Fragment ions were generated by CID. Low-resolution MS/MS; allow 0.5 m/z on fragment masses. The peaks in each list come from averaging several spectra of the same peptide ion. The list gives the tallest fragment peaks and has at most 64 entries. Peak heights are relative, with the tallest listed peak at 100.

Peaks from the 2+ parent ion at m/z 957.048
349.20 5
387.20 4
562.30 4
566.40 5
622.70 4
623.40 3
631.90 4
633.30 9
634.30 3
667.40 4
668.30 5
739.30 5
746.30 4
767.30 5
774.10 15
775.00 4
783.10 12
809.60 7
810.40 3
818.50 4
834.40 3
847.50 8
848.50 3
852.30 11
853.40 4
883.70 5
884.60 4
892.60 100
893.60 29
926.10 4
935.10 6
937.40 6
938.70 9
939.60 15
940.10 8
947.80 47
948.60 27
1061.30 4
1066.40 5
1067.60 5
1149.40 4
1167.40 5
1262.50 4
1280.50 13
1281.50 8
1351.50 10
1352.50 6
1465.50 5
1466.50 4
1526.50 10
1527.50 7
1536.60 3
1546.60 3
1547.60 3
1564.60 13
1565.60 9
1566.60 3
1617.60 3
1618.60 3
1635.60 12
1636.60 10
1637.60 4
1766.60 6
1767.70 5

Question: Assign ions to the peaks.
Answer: 562.30 y5+; 623.40 y12++; 633.30 y6+; 634.30 y6+ isotope; 668.30 b6+; 739.30 b7+; 746.30 y7+; 783.10 b15++; 834.40 b8-H2O+; 847.50 y8+; 848.50 y8+ isotope; 852.30 b8+; 853.40 b8+ isotope; 892.60 y17++; 937.40 a9+; 947.80 precursor-H2O++; 1061.30 y10+; 1066.40 b10+; 1149.40 b11-H2O+; 1167.40 b11+; 1262.50 b12-H2O+; 1280.50 b12+; 1281.50 b12+ isotope; 1351.50 b13+; 1352.50 b13+ isotope; 1465.50 b14+; 1466.50 b14+ isotope; 1526.50 y15+; 1527.50 y15+ isotope; 1536.60 a15+; 1546.60 b15-H2O+; 1564.60 b15+; 1565.60 b15+ isotope; 1617.60 b16-H2O+; 1635.60 b16+; 1636.60 b16+ isotope

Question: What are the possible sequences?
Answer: ETRPALALITTIANVAMK
Confidence: high